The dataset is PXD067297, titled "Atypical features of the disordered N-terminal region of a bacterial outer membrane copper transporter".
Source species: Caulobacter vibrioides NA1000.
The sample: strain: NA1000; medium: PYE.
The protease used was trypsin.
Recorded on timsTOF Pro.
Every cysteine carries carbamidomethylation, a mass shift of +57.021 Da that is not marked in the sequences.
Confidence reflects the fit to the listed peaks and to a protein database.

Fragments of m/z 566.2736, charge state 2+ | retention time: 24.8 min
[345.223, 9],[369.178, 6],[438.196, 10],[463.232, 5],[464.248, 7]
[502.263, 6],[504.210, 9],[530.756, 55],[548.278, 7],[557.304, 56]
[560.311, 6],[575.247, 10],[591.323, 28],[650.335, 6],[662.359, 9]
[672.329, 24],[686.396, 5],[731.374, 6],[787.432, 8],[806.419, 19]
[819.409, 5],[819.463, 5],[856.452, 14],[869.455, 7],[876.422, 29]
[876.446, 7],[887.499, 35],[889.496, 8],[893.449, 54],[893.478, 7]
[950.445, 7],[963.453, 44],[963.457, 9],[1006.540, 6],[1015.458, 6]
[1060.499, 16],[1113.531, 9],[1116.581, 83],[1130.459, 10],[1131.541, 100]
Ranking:
1) APSGFDPDAVR (99%)
Molecular formula: C49H74N14O17 | Precursor mass error: -2.6 ppm | Termini: one end was not made by the enzyme
Assignments: 345.223 y3; 557.304 y5; 672.329 y6; 819.409 y7; 876.422 y8; 963.453 y9; 1060.499 y10; 530.756 y10++; 575.247 b6; 1131.541 precursor; 504.210 int(PSGFD)